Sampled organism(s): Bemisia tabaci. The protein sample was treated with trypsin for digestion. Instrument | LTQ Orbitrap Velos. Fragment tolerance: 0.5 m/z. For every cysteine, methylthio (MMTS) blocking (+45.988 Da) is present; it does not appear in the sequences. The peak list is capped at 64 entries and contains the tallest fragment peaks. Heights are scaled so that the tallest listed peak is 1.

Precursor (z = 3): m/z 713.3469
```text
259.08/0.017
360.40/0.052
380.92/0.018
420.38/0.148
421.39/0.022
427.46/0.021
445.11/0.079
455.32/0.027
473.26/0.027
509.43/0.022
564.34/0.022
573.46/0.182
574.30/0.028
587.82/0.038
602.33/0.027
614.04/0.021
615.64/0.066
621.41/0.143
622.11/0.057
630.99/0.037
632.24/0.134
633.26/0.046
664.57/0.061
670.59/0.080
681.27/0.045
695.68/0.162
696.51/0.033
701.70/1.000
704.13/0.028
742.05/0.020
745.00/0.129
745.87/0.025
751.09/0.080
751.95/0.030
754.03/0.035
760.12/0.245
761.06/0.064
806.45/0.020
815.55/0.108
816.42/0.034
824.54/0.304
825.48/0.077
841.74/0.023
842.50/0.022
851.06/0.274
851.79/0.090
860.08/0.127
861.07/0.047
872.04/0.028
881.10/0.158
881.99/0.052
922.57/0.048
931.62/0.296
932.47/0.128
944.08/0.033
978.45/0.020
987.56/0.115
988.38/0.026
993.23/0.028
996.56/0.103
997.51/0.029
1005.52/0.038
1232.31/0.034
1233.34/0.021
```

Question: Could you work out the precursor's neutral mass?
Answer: A neutral mass of 2137.019 Da follows from (m/z − 1.00728) × 3.

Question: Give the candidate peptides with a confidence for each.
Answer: EFTLEEEDKEKKPDWSK
Match probability: 99%

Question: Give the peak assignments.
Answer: b2-18 at 259.08, y3 at 420.38, y3 isotope at 421.39, b4-18 at 473.26, y8(2+) at 509.43, y9(2+) at 573.46, y15(3+) at 621.41, y10(2+) at 630.99, y5 at 632.24, y5 isotope at 633.26, y11(2+) at 695.68, b12-18(2+) at 745.00, y12-18(2+) at 751.09, b12(2+) at 754.03, y12(2+) or y6 at 760.12, y13-18(2+) at 815.55, y13(2+) at 824.54, b14-18(2+) at 851.06, b14(2+) at 860.08, y14(2+) at 881.10, y15(2+) at 931.62, b16-18(2+) at 987.56, b8 at 993.23, b16(2+) at 996.56